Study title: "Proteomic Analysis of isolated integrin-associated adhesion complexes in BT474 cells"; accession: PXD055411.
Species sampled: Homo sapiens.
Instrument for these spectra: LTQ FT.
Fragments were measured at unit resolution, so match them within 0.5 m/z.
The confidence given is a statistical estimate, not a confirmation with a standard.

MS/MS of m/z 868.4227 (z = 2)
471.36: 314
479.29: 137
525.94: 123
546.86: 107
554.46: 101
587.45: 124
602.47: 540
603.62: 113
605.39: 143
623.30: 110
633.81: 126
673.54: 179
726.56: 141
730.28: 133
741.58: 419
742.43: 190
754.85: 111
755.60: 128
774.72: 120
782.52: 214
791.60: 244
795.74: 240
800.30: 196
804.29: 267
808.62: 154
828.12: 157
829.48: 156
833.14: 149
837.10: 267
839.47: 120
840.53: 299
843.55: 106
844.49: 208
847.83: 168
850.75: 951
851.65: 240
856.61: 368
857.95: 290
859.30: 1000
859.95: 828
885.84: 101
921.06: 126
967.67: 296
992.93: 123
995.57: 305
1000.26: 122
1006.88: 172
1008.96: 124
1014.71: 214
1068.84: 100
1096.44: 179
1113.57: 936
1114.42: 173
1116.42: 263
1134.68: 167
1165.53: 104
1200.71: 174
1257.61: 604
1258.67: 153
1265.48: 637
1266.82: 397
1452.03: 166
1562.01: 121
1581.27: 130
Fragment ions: 602.47 (y6+) | 673.54 (y7+ +A) | 730.28 (y8+ +G) | 844.49 (y9+ +N) | 1113.57 (y12+ +P(+15.99)GV) | 1200.71 (y13+ +S) | 1257.61 (y14+ +G) | 791.60 (y18++) | 479.29 (b6+) | 623.30 (b8+ +GS) | 1134.68 (b14+) | 605.39 (b8-H2O+) | 859.30 (p-H2O++) | 603.62 (y6+ isotope) | 1114.42 (y12+ isotope) | 1258.67 (y14+ isotope)
Sequence: GPPGAVGSP(+15.99)GVNGAP(+15.99)GEAGR (confidence 99%)
Modifications: oxidation on P9 and oxidation on P15
Formula: C71H114N24O27
Theoretical neutral mass: 1734.8285 Da
Error: +1.3 ppm
Bonds covered: 8 of 19
Measured neutral mass: 1734.831 Da
Order taken from the database: G1-P2, P3-V6, P9-V11, P15-R20